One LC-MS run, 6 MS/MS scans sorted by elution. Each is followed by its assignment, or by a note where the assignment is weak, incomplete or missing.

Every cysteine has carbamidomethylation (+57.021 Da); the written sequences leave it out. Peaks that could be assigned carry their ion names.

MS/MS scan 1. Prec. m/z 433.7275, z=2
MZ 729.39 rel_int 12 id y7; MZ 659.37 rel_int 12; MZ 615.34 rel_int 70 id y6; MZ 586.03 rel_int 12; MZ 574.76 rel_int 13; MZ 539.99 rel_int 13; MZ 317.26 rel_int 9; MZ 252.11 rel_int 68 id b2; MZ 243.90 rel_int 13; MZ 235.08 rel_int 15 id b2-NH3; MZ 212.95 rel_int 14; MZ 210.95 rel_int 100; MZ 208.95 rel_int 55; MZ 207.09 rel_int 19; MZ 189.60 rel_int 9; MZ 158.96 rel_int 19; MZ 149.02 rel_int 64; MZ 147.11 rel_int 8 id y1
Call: HNPATQAK
Estimated probability: 90%
Alternatives: none

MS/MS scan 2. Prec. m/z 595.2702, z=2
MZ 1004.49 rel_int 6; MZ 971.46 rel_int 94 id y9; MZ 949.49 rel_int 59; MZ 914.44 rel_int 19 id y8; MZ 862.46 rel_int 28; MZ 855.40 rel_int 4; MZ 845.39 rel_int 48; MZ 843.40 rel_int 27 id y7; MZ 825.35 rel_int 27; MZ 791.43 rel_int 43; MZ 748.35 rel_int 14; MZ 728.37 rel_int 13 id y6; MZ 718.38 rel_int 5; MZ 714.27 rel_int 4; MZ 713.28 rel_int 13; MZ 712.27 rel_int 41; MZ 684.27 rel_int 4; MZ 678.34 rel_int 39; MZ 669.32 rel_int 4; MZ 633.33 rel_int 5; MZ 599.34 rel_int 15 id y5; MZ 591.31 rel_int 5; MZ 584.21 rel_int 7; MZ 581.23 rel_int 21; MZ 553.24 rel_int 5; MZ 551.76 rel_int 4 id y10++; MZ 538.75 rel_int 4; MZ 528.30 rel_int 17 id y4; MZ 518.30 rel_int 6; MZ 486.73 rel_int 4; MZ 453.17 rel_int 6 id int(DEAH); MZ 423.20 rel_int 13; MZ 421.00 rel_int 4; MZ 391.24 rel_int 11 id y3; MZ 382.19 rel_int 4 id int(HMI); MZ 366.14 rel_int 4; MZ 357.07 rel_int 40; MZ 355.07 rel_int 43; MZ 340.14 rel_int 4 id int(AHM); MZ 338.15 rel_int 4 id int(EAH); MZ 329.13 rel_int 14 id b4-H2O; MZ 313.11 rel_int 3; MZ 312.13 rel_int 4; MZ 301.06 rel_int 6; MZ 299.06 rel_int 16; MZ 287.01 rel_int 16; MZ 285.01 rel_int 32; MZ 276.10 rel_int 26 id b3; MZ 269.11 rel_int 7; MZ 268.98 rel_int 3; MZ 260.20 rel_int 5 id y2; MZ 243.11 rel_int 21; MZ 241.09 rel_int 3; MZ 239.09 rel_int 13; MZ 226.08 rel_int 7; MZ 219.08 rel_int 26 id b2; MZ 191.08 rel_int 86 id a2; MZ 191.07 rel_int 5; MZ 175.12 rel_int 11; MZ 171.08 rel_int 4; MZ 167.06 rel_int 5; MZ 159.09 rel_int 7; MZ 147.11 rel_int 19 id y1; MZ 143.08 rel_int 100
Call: SMGADEAHMIK
Estimated probability: 99%
Alternatives: none

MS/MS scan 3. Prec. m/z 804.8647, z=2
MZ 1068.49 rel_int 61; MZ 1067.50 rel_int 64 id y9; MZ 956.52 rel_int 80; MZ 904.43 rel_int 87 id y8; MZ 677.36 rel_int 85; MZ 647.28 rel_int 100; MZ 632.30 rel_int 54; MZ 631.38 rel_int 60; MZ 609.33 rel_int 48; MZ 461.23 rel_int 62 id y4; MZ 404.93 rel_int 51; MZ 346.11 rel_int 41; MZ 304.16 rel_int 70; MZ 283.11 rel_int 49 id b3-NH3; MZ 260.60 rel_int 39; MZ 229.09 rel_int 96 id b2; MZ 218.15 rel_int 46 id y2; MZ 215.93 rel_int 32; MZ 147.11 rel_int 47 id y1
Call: NNANQYNTLDNEAK
Estimated probability: 90%
Alternatives: none

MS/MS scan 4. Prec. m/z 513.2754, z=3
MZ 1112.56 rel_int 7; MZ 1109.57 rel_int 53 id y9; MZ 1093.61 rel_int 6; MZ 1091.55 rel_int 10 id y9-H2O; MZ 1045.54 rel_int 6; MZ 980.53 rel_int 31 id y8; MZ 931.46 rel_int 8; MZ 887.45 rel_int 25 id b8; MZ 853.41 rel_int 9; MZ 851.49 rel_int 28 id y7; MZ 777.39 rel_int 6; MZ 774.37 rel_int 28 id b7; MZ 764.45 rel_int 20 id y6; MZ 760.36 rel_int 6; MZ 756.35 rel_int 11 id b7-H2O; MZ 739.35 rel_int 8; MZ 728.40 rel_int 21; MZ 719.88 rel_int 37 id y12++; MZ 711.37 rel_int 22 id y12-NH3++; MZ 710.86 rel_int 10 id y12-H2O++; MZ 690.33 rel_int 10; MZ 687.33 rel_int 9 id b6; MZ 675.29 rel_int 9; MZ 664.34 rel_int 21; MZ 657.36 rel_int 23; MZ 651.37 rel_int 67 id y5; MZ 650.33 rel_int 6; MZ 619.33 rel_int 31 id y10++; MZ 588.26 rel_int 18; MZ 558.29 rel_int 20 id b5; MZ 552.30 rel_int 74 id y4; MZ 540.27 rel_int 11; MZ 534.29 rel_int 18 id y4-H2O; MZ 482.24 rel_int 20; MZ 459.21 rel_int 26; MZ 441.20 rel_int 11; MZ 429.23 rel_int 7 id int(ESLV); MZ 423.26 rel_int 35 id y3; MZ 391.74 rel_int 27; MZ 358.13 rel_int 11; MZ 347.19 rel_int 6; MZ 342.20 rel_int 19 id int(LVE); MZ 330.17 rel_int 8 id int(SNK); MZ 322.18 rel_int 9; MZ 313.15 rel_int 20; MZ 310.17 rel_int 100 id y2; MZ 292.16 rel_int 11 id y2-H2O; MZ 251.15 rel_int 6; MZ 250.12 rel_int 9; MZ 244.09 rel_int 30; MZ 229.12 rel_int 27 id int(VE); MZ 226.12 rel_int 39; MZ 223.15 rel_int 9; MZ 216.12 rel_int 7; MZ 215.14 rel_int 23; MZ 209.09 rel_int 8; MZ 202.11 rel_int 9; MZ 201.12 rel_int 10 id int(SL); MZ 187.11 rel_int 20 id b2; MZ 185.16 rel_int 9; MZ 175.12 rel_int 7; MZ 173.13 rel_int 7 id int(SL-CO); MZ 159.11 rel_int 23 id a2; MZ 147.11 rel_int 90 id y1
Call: VSNKEESLVEIYK
Estimated probability: 99%
Alternatives: none

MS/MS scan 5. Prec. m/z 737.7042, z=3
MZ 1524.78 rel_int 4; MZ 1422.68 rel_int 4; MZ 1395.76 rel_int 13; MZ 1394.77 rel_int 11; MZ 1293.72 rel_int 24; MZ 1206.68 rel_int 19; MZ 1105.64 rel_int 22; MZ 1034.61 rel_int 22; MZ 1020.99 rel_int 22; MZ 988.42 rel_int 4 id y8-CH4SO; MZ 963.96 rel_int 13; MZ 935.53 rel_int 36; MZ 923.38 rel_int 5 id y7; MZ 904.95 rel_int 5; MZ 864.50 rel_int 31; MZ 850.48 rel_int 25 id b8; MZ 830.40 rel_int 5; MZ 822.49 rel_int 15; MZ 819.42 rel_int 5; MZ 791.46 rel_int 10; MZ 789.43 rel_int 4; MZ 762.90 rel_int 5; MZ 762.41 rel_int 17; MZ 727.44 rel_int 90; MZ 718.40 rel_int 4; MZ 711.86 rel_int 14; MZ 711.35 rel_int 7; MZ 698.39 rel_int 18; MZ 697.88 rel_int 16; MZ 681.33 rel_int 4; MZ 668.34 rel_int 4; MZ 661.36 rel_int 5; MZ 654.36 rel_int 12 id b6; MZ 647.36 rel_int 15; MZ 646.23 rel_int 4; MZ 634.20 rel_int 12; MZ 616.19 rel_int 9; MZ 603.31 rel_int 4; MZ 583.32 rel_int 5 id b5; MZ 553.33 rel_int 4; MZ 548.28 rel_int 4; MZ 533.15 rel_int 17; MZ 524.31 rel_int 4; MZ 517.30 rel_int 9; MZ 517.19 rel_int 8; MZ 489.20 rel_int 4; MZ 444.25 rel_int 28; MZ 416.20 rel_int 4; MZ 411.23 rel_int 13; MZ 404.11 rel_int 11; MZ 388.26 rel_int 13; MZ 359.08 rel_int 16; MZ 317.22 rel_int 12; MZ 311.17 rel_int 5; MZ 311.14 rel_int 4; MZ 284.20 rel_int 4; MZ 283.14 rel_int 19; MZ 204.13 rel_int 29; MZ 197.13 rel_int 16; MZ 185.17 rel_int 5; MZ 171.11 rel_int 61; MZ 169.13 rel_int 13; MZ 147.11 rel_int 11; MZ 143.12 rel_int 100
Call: RISPEAPVPVLEVEEEDM(+15.99)R
Estimated probability: 60%
Alternatives: something unlisted (40%)

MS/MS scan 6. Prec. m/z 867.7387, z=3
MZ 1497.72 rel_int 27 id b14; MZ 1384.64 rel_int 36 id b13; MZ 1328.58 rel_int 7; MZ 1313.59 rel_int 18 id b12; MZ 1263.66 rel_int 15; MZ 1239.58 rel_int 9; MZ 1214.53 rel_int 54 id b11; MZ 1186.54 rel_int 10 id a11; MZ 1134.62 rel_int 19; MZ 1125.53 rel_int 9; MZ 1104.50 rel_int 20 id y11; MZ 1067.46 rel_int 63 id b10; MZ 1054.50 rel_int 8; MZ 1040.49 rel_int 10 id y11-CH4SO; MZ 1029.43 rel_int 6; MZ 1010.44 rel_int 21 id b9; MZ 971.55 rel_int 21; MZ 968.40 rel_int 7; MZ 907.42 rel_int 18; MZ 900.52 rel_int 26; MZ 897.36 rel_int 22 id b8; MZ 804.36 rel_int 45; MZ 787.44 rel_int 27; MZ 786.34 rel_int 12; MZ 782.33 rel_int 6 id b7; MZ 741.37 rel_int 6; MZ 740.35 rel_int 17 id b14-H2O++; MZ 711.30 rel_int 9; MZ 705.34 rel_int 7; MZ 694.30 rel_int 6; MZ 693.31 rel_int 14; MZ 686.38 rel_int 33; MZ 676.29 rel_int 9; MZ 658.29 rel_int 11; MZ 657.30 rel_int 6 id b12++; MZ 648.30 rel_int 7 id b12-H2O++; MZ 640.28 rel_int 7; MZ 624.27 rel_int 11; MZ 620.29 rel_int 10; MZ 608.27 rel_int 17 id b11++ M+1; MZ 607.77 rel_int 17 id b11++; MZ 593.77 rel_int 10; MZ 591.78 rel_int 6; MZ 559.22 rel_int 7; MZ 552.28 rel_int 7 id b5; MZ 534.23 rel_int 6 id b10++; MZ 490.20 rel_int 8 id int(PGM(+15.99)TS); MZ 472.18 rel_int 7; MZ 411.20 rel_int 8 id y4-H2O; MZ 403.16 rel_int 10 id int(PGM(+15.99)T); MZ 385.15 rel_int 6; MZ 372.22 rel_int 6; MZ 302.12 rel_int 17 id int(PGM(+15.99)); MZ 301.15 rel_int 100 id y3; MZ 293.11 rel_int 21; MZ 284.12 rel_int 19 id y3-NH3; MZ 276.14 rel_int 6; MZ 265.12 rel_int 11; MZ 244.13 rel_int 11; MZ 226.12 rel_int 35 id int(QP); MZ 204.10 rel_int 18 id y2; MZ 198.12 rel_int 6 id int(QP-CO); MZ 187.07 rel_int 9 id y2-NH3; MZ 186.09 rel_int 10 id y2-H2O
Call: VSVHEDDDIGFVALPGM(+15.99)TSSVQPQG
Estimated probability: 90%
Alternatives: none
Another precursor seems to contribute: NHDTGVSPVFAGGVEYAITPEIATR/3 at m/z 867.77, with 624.27 b6; 686.38 y6; 711.30 b7; 900.52 y8; 907.42 b9; 971.55 y9; 1054.50 b10; 1125.53 b11; 1134.62 y10; 1239.58 b13; 1263.66 y11

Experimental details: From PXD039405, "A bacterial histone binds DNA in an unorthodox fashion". Recorded for this sample: organism: Bdellovibrio bacteriovorus; material: cells; extract: whole cell extract; method: Q Exactive, HCD, 120 min gradient. The protein sample was treated with trypsin for digestion. Fragmentation technique: HCD.